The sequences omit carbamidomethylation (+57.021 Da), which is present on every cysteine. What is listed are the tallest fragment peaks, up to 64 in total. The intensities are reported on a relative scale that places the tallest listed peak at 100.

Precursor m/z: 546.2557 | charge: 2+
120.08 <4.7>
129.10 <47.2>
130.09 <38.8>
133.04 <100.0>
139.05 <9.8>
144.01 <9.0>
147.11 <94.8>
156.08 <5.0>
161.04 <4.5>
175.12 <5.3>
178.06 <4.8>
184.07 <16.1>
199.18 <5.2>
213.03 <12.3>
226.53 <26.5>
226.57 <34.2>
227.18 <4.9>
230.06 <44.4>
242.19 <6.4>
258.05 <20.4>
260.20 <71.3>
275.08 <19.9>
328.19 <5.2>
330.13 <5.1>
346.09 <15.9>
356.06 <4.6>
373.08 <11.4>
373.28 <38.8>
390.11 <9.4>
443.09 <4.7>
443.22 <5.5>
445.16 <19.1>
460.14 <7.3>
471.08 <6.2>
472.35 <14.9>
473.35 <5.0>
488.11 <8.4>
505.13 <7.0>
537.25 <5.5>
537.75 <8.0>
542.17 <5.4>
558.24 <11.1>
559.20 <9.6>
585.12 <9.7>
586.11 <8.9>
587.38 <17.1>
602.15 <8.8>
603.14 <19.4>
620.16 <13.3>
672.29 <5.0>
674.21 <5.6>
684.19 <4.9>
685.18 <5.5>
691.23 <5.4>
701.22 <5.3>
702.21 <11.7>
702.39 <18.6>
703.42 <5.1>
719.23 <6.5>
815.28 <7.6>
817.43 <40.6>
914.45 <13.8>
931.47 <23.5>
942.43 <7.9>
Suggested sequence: CNDDDVLLK - 99%
Modifications: only the fixed ones; Formula: C44H74N12O18S; Monoisotopic mass: 1090.4965 Da; Precursor error: +0.3 ppm; Backbone bonds with an ion: 8 of 8; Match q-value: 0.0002; Measured neutral mass: 1090.497 Da
Ions assigned: 147.11 y1, 260.20 y2, 373.28 y3, 472.35 y4, 587.38 y5, 817.43 y7, 931.47 y8, 275.08 b2, 390.11 b3, 505.13 b4, 620.16 b5, 719.23 b6, 129.10 y1-H2O, 130.09 y1-NH3, 242.19 y2-H2O, 914.45 y8-NH3, 258.05 b2-NH3, 373.08 b3-NH3, 488.11 b4-NH3, 602.15 b5-H2O, 603.14 b5-NH3, 701.22 b6-H2O, 702.21 b6-NH3, 815.28 b7-NH3, 133.04 a1, 691.23 a6, 537.25 p-H2O++, 199.18 int. LL-CO, 227.18 int. LL, 328.19 int. DVL, 330.13 int. DDV, 346.09 int. DDD, 443.22 int. DDVL, 445.16 int. DDDV

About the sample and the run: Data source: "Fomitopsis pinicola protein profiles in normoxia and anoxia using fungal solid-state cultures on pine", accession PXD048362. This sample is of Fomitopsis pinicola origin. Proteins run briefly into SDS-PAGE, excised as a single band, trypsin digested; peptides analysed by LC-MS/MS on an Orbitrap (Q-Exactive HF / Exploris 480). Proteolysis was carried out with trypsin. Note that the instrument was Orbitrap Exploris 480.